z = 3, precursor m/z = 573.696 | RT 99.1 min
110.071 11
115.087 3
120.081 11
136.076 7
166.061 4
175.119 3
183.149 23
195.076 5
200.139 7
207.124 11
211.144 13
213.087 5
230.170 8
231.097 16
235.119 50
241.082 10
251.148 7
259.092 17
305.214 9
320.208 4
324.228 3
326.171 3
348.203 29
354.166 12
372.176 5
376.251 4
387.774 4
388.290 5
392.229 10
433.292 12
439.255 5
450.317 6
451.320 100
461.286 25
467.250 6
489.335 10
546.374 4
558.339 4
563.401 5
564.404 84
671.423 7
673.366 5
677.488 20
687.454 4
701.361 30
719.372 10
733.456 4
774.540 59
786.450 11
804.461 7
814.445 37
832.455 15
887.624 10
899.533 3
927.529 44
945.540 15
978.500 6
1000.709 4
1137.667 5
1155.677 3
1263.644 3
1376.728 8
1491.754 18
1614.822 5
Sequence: EELLPHLLPLLK[+304.2071] (99%)
Calculated monoisotopic mass: 1718.0667 Da | Bonds covered: 8 of 11 | Source protein: Transportin 2 (Tnpo2, D3ZER6) | Taxon: Rattus norvegicus
Peaks accounted for: 110.071 = imm H, 183.149 = internal LP-CO, 207.124 = internal PH-CO, 211.144 = internal LP, 231.097 = a2, 235.119 = internal PH, 241.082 = b2-H2O, 251.148 = internal HL, 259.092 = b2, 305.214 = whole tag, 324.228 = internal LLP, 348.203 = internal LPH, 354.166 = b3-H2O, 372.176 = b3, 387.774 = y4^2, 451.320 = y1, 461.286 = internal LLPH, 467.250 = b4-H2O, 558.339 = internal PHLLP, 564.404 = y2, 671.423 = internal PHLLPL, 677.488 = y3, 701.361 = b6-H2O, 719.372 = b6, 774.540 = y4, 804.461 = a7, 814.445 = b7-H2O, 832.455 = b7, 887.624 = y5, 927.529 = b8-H2O, 945.540 = b8, 1000.709 = y6, 1137.667 = b10-H2O, 1155.677 = b10

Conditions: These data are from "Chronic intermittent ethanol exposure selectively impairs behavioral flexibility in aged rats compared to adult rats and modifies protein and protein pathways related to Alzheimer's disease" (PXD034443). The sample under study is from Rattus norvegicus. Conditions of this sample: material: hippocampus; time: young adult (8 weeks old at start); tmt mix: ethanol gavage and water gavage rats; fraction: 8. Peptides were generated by digestion with trypsin. MS instrument: Q Exactive HF.